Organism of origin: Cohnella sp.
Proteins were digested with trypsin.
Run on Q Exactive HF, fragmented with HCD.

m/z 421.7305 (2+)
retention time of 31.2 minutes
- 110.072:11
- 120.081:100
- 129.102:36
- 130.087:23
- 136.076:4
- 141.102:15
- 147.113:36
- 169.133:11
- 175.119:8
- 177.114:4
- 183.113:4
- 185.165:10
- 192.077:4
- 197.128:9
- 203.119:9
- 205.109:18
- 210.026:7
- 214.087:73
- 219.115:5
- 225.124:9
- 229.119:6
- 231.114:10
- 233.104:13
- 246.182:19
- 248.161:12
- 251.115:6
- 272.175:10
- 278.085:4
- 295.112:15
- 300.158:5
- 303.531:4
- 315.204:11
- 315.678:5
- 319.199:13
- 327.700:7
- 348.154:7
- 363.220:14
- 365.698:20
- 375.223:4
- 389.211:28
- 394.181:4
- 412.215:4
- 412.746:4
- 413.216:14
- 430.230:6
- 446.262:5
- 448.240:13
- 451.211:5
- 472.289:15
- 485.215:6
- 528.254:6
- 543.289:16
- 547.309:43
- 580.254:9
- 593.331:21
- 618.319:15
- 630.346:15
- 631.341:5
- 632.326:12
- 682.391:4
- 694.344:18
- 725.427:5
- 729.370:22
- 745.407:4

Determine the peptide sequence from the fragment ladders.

Precursor (2+) at m/z 421.7305: neutral mass 841.446 Da.

y ladder as read from the C-terminus, with water plus a proton (19.018) as the base:
y1 147.113: +128.095 = K
y3 315.204: +168.091 = maybe A + P; order not shown
y5 543.289: +228.085 = maybe M + P, or N + N; order not shown
y6 729.370: +186.081 = W
Beyond the last y ion, up to the whole peptide (MH+): 113.08 = L/I

These steps get as far as LW(228.085 Da)(168.091 Da)K, leaving the gaps open. Each L may be isoleucine.

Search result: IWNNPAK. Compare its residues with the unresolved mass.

NN weighs 228.086, for the gap of 228.085.
PA weighs 168.090, for the gap of 168.091.
Calculated mass 841.445 Da; observed 841.446 Da.

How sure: probable, 90%
Fragment annotation: y1-18 (129.102) | y1-17 (130.087) | y1 (147.113) | a2 (272.175) | y3 (315.204) | parent-17^2+ (413.216) | b4 (528.254) | y5 (543.289) | y6 (729.370)